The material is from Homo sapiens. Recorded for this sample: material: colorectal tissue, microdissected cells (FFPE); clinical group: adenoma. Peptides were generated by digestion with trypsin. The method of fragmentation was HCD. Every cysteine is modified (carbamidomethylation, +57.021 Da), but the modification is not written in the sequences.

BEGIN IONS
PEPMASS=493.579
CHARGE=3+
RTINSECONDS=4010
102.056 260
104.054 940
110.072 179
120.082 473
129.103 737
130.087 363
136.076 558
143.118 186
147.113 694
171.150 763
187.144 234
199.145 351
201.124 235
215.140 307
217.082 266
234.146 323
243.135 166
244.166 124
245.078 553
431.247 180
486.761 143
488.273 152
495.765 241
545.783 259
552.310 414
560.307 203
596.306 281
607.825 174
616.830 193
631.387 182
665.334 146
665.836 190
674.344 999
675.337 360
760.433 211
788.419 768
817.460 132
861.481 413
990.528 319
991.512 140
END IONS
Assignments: 147.113 (y1) | 234.146 (y2) | 631.387 (y5) | 760.433 (y6) | 861.481 (y7) | 431.247 (y7^2) | 990.528 (y8) | 495.765 (y8^2) | 552.310 (y9^2) | 616.830 (y10^2) | 674.344 (y11^2) | 129.103 (y1-H2O) | 130.087 (y1-NH3) | 486.761 (y8-H2O^2) | 607.825 (y10-H2O^2) | 665.334 (y11-H2O^2) | 665.836 (y11-NH3^2) | 201.124 (internal LS) | 215.140 (internal EL-CO) | 217.082 (internal N(+0.98)E-CO) | 243.135 (internal EL) | 245.078 (internal N(+0.98)E) | 102.056 (imm. E) | 104.054 (imm. M)
Ranking:
#1 MN(+0.98)ELETEQRLSK 99%
PTMs: deamidation on N2 | Chemical formula: C60H103N17O24S | Monoisotopic mass: 1477.7083 Da | Matched intensity: 63% | Protein match: Protein Hook homolog 1 (HOOK1, Q9UJC3)